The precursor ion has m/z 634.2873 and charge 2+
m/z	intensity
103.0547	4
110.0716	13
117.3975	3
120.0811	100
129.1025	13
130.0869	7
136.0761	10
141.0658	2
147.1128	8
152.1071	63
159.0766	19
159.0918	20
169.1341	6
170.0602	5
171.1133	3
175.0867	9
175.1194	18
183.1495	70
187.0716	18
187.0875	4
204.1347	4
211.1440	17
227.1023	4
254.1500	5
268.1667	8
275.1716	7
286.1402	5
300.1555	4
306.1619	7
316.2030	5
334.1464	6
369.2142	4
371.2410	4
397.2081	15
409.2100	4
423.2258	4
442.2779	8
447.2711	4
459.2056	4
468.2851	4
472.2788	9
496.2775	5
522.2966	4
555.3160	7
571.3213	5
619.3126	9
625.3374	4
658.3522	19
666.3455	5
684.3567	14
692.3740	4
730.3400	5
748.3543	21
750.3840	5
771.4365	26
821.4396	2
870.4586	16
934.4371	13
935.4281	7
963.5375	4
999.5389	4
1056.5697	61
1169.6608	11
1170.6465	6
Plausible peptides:
  DAFWEM(ox)K(cr)EK - 99%
Formula: C58H82N12O18S; Calculated mass: 1266.5591 Da; Precursor mass error: +0.8 ppm; Backbone bonds with an ion: 6 of 8; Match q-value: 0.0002; From protein: Cytochrome bo(3) ubiquinol oxidase subunit 1 (cyoB, P0ABJ0); Observed mass: 1266.560 Da
Matched peaks:
103.0547	4	?
110.0716	13	?
117.3975	3	?
120.0811	100	Imm-F
129.1025	13	y_1-18
130.0869	7	y_1-17
136.0761	10	?
141.0658	2	?
147.1128	8	y_1
152.1071	63	?
159.0766	19	a_2
159.0918	20	Imm-W
169.1341	6	?
170.0602	5	?
171.1133	3	?
175.0867	9	?
175.1194	18	?
183.1495	70	?
187.0716	18	b_2
187.0875	4	?
204.1347	4	?
211.1440	17	?
227.1023	4	?
254.1500	5	?
268.1667	8	?
275.1716	7	?
286.1402	5	?
300.1555	4	?
306.1619	7	?
316.2030	5	?
334.1464	6	?
369.2142	4	?
371.2410	4	?
397.2081	15	?
409.2100	4	?
423.2258	4	?
442.2779	8	?
447.2711	4	?
459.2056	4	y_6-17(2+)
468.2851	4	?
472.2788	9	y_3
496.2775	5	?
522.2966	4	?
555.3160	7	y_4-64
571.3213	5	?
619.3126	9	y_4
625.3374	4	?
658.3522	19	?
666.3455	5	?
684.3567	14	y_5-64
692.3740	4	?
730.3400	5	y_5-18
748.3543	21	y_5
750.3840	5	?
771.4365	26	?
821.4396	2	?
870.4586	16	?
934.4371	13	y_6
935.4281	7	?
963.5375	4	?
999.5389	4	?
1056.5697	61	?
1169.6608	11	?
1170.6465	6	?

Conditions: Organism(s): Escherichia coli. The peptides result from digestion with trypsin. Spectra were recorded on Q Exactive using HCD fragmentation.